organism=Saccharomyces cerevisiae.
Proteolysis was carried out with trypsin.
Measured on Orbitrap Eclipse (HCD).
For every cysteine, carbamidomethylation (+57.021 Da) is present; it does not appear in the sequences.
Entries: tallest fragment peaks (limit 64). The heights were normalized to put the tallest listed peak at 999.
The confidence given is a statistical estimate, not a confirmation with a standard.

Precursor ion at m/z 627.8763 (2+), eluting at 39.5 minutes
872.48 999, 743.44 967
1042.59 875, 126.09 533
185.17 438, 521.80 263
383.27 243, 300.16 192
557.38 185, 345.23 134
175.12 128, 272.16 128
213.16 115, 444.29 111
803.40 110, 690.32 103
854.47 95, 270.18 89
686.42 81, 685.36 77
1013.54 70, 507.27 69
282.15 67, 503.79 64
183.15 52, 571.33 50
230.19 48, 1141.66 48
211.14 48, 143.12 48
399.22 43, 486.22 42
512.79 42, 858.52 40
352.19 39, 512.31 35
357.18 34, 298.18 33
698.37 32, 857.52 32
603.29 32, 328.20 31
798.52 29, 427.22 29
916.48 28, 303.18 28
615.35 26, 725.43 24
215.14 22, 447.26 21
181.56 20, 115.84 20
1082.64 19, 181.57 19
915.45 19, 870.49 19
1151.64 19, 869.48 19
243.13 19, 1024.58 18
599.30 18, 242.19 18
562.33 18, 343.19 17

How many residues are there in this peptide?
10 residues long.

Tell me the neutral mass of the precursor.
The value is 1253.738 Da, the product of (m/z − 1.00728) and 2.

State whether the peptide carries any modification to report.
Yes, the peptide has acetylation on K3 and acetylation on K9.

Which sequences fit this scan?
LVK(ac)EGELVK(ac)R (0.90)

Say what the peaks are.
K(ac)-17 immonium	126.09
K(ac) immonium	143.12
y1	175.12
a2	185.17
b2	213.16
int. EL-28	215.14
int. VK(ac)-28	242.19
int. EL	243.13
int. VK(ac)	270.18
int. K(ac)E-28	272.16
int. K(ac)E-18	282.15
int. K(ac)E	300.16
y2-17	328.20
y2	345.23
int. K(ac)EG	357.18
b3	383.27
int. VK(ac)E	399.22
y3	444.29
int. K(ac)EGE	486.22
b4	512.31
y8-18^2	512.79
y8^2	521.80
y4	557.38
y9-18^2	562.33
y9^2	571.33
y5	686.42
b6	698.37
y6-18	725.43
y6	743.44
y7-18	854.47
y7	872.48
y8-18	1024.58
y8	1042.59
y9	1141.66

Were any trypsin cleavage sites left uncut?
Count: 0.

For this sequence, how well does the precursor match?
Compared with the calculated m/z (627.8744), the error amounts to +3.0 ppm.

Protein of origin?
ATP synthase subunit alpha, mitochondrial (ATP1, P07251), residues 118 to 127.

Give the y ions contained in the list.
y1, y2, y3, y4, y5, y6, y7, y8 and y9.